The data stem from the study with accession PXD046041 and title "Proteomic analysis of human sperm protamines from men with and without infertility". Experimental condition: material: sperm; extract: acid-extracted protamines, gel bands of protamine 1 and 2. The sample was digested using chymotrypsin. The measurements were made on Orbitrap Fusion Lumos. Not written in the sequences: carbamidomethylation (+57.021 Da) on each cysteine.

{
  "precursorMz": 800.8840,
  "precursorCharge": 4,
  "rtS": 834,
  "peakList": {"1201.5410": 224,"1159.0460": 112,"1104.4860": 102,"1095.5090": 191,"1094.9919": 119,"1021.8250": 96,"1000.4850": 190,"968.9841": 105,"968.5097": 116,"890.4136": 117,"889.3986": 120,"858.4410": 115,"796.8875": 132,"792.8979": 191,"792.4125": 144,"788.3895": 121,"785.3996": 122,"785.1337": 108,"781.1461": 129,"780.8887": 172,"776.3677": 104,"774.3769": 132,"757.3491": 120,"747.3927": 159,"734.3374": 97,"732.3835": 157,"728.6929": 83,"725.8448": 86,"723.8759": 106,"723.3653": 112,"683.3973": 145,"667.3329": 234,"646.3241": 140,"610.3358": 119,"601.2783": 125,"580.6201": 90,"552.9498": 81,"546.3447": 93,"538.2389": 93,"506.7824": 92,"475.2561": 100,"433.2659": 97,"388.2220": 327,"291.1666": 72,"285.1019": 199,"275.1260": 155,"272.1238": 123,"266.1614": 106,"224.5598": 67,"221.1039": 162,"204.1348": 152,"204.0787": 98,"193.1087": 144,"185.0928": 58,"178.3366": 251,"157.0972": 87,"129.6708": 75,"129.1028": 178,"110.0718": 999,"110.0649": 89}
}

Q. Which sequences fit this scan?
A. HM[+15.9949]IVIHHKGGQAHHGTQNPSQDQGNSPSGK
Est. probability: 0.85
Alternatives: H[+15.9949]MIVIHHKGGQAHHGTQNPSQDQGNSPSGK (prob. 0.15)

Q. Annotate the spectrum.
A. 204.1348 y2, 291.1666 y3, 388.2220 y4, 475.2561 y5, 646.3241 y7, 774.3769 y8, 889.3986 y9, 1104.4860 y11, 1201.5410 y12, 601.2783 y12^2, 1094.9919 y22^2, 1159.0460 y23^2, 1021.8250 y29^3, 285.1019 b2, 610.3358 b5, 747.3927 b6, 506.7824 b8^2, 552.9498 b15^3, 1000.4850 b18^2, 667.3329 b18^3, 728.6929 b20^3, 129.1028 y1-18, 757.3491 y8-17, 221.1039 b2-64, 546.3447 b5-64, 683.3973 b6-64, 723.3653 b13-17^2, 157.0972 PS-28 internal, 185.0928 PS internal, 266.1614 HK internal, 272.1238 SPS internal, 275.1260 HH internal, 110.0718 immonium H

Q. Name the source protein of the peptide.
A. Semenogelin-2 (SEMG2, Q02383), residues 124 to 153.

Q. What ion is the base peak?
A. m/z 110.0718 is immonium H: the immonium ion of histidine.

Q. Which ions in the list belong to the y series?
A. y2, y3, y4, y5, y7, y8, y9, y11, y12, y22, y23 and y29.

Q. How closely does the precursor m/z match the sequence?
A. Calculation gives m/z 800.8842, hence an error of -0.3 ppm.